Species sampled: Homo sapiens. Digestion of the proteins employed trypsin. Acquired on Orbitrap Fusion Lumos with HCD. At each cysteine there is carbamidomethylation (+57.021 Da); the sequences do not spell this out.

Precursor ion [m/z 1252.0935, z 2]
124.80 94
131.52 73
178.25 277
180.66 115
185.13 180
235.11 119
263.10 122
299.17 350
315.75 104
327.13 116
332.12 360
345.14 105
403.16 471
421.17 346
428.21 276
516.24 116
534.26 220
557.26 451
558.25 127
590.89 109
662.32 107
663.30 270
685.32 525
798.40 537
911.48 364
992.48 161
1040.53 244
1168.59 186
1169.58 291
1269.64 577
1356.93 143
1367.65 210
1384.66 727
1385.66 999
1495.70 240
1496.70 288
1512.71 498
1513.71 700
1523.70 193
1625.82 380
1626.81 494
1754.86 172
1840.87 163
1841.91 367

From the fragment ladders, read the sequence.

The precursor is at m/z 1252.0935, its charge is 2+, and its neutral mass is 2502.172 Da.

Here is the y series, read from the C-terminus and starting from water plus a proton (19.018):
y1 185.13: +166.11 = R(+10.01)
y2 299.17: +114.04 = N
y3 428.21: +129.04 = E
y4 557.26: +129.05 = E
y5 685.32: +128.06 = Q
y6 798.40: +113.08 = L/I
y7 911.48: +113.08 = L/I
y8 1040.53: +129.05 = E
y9 1168.59: +128.06 = Q
y10 1269.64: +101.05 = T
y11 1384.66: +115.02 = D
y12 1512.71: +128.05 = Q
y(n) 1840.87: +328.16 = residues not identified by this step
Final y -> MH+: 662.31 = residues not identified by this step

Take a proton (1.007) as the start and read the b series from the N-terminus:
b2 263.10: +262.09 = tentatively D + F, or M + M, order unknown
b4 421.17: +158.07 = tentatively A + S, or G + T, order unknown
b5 534.26: +113.09 = L/I
b6 663.30: +129.04 = E

Putting the steps together: {262.09}{158.07}LE{328.16}QDTQELLQEENR(+10.01). This is not a full sequence. I and L are not distinguished.

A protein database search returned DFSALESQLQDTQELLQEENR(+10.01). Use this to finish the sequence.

DF accounts for the 262.09 gap (calc. 262.095).
SA accounts for the 158.07 gap (calc. 158.069).
SQL accounts for the 328.16 gap (calc. 328.175).
Total: 2502.175 Da calculated, 2502.172 Da from the precursor.

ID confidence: almost certain
Assignments:
  185.13 y1
  235.11 a2
  263.10 b2
  299.17 y2
  332.12 b3-H2O
  345.14 internal ESQ
  403.16 b4-H2O
  421.17 b4
  428.21 y3
  516.24 b5-H2O
  534.26 b5
  557.26 y4
  663.30 b6
  685.32 y5
  798.40 y6
  911.48 y7
  1040.53 y8
  1168.59 y9
  1269.64 y10
  1367.65 y11-NH3
  1384.66 y11
  1385.66 y11 M+1
  1495.70 y12-NH3
  1496.70 y12-NH3 M+1
  1512.71 y12
  1513.71 y12 M+1
  1625.82 y13
  1626.81 y13 M+1
  1840.87 y15